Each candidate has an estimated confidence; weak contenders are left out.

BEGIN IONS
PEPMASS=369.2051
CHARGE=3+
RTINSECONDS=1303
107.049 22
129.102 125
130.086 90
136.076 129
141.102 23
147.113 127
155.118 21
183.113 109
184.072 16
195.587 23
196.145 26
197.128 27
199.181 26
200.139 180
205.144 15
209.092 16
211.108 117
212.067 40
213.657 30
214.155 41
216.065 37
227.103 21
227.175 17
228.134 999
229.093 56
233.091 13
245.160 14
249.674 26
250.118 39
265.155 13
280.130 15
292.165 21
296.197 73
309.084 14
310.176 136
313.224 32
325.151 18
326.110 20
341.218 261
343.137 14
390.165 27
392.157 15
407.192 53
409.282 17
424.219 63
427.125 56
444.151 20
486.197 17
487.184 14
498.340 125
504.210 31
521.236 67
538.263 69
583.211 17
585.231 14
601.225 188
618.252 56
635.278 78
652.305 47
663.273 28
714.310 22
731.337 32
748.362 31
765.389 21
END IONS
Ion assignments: 147.113 -> y1 +K, 310.176 -> y2 +Y, 424.219 -> y3 +N, 538.263 -> y4 +N, 652.305 -> y5 +N, 765.389 -> y6 +L, 228.134 -> b2 +LN, 341.218 -> b3 +I, 129.102 -> y1-H2O, 130.086 -> y1-NH3, 292.165 -> y2-H2O, 407.192 -> y3-NH3, 521.236 -> y4-NH3, 635.278 -> y5-NH3, 748.362 -> y6-NH3, 211.108 -> b2-NH3, 200.139 -> a2, 313.224 -> a3, 199.181 -> int IL-CO, 227.175 -> int IL, 229.093 -> int NN, 343.137 -> int NNN, 392.157 -> int NNY, 136.076 -> imm(Y)
Candidates:
* LNILNNNYK (firm)
Modifications: none; Share of listed intensity explained: 67%; Species: Homo sapiens

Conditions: Sample species: Homo sapiens. Recorded for this sample: material: high density lipoprotein (HDL) particles; clinical group: chronic heart failure, NYHA class IIIb; fraction: SCX salt step 10 mM; method: 2D SCX/RP LC-MS/MS, Q Exactive. Protease for the digest: trypsin. Fragmentation used: HCD.